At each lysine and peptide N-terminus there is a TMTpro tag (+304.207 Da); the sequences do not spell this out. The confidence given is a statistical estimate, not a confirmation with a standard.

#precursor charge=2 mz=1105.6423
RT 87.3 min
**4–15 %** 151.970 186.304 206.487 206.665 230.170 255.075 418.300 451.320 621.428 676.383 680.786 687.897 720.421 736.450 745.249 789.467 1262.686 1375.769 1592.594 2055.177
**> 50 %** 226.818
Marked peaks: 418.300 -> b_1, 451.320 -> y_1, 621.428 -> y_3, 676.383 -> b_3, 736.450 -> y_4, 789.467 -> b_4, 1262.686 -> b_9, 1375.769 -> b_10
Candidate: LEEITSGDLIVDGLK
Probability: 0.99
PTMs: only the fixed ones
Molecular formula: C86[13C]14H170N18[15N]4O32
Intensity explained: 28%
Backbone bonds with an ion: 8 of 14
Neutral mass: 2209.270 Da
Order taken from the database: T5-L9, G13-L14

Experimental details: Digestion: trypsin. Acquisition instrument: Orbitrap Fusion Lumos.